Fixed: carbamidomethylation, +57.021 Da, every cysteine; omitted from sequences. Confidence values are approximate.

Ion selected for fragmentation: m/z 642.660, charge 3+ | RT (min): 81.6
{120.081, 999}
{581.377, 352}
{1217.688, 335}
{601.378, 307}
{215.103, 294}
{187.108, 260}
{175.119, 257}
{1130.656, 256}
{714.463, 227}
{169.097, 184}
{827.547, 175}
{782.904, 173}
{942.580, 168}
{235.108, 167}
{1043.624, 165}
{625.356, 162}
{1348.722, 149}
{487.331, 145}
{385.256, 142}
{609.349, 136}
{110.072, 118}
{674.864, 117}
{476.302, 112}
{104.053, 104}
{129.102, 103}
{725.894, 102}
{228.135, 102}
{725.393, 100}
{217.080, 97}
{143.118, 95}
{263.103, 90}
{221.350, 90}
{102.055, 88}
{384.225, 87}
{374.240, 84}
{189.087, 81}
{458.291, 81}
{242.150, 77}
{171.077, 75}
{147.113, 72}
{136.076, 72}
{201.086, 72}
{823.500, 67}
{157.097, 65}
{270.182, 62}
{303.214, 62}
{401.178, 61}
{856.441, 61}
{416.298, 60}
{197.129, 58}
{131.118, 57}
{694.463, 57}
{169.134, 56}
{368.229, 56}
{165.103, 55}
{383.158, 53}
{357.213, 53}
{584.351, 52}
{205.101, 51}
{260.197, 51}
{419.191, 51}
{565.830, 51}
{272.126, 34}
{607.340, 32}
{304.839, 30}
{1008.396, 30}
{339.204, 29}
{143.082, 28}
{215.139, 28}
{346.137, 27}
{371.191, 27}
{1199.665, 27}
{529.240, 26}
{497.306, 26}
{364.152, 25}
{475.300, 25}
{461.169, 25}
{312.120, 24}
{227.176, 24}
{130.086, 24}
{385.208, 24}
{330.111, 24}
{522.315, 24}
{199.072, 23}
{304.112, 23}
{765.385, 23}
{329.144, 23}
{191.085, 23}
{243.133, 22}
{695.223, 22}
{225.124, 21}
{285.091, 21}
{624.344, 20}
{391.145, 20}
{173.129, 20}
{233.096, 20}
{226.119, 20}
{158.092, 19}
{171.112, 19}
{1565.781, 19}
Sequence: VDFN[Deamidated]TMSSTDLLNALKR
Confidence: 99%
Modifications: deamidation on N4
Molecular formula: C82H136N22O29S
Theoretical neutral mass: 1924.9564 Da
Share of listed intensity explained: 62%
Bonds covered: 15 of 16
Protein match: UDP-glucuronosyltransferase 2B7 (UGT2B7, P16662)
Protein's organism: Homo sapiens
Stretches of unproven order: V1-D2
Annotation: y1 = 175.119; y2 = 303.214; y3 = 416.298; y4 = 487.331; y5 = 601.378; y6 = 714.463; y7 = 827.547; y8 = 942.580; y9 = 1043.624; y9^2 = 522.315; y10 = 1130.656; y10^2 = 565.830; y11 = 1217.688; y11^2 = 609.349; y12 = 1348.722; y12^2 = 674.864; y13^2 = 725.393; y14^2 = 782.904; y15^2 = 856.441; b2 = 215.103; y1-NH3 = 158.092; y5-NH3 = 584.351; y11-H2O = 1199.665; a2 = 187.108; internal-ST-H2O = 171.077; internal-ST = 189.087; internal-N[Deamidated]T-H2O = 199.072; internal-TM-CO = 205.101; internal-N[Deamidated]T = 217.080; internal-LL = 227.176; internal-LN = 228.135; internal-TM = 233.096; internal-DF-CO = 235.108; internal-DF = 263.103; internal-STD = 304.112; internal-FN[Deamidated]T-H2O = 346.137; internal-FN[Deamidated]T = 364.152; internal-SSTD = 391.145; immonium M = 104.053; immonium F = 120.081; y13^2 M+1 = 725.894

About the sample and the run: Sample: Homo sapiens. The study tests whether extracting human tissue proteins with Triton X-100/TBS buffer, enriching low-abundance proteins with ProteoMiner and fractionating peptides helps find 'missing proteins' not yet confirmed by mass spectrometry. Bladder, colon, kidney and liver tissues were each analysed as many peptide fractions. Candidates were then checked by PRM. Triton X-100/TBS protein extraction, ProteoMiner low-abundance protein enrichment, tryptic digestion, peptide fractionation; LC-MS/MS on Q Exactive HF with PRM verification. Conditions of this sample: material: liver tissue; method: LC-MS/MS, Q Exactive HF. Digestion enzyme: trypsin. Precursor fragmentation: HCD.